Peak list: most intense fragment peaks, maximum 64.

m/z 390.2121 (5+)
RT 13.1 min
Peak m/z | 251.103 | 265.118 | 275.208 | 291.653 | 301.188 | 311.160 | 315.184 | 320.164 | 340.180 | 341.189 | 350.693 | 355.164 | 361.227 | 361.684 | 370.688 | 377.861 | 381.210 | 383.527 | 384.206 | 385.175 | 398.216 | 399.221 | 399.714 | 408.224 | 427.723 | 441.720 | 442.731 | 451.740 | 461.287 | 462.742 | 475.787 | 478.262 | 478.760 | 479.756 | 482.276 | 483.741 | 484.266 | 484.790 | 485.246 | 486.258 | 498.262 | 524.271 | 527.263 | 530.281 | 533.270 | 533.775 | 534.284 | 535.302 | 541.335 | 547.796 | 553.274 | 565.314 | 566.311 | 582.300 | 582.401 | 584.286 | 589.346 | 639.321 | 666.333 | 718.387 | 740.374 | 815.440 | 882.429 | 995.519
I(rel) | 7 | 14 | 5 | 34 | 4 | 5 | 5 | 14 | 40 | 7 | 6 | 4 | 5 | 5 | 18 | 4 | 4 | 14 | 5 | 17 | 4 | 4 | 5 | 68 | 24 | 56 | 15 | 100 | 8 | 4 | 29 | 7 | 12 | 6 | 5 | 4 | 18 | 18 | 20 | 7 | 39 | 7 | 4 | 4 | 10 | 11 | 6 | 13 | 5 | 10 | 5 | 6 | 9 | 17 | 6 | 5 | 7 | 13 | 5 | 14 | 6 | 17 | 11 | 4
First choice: ATHHHQGLIVITGPSGHGK
Confidence in the match: 0.99
Mods: none; Chemical formula: C85H135N29O24; Calculated mass: 1946.0235 Da; Precursor mass error: +0.3 ppm; Intensity explained: 32%; Bonds covered: 9 of 18; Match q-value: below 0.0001; Taxon: Myxococcus xanthus; Measured neutral mass: 1946.024 Da
Identified fragments:
  291.653 y6++
  311.160 y7-H2O++
  320.164 y7++
  361.684 y8-H2O++
  370.688 y8++
  385.175 b7++
  398.216 y4
  441.720 b8++
  485.246 y5
  498.262 b9++
  547.796 b10++
  582.300 y6
  639.321 y7
  740.374 y8
  882.429 b8
  995.519 b9
Further peaks fit a co-eluting peptide: TYSPEQWKK (3+, m/z 389.53): b2 265.118, y2 275.208, y3 461.287, y4 589.346, y5 718.387, y6 815.440

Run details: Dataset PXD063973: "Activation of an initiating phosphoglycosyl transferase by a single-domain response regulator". Source species: Myxococcus xanthus DK 1622. Experimental condition: strain: DK1622 background; material: cells. Proteolytic enzyme: trypsin. Instrument = Orbitrap Exploris 480; fragmentation = HCD.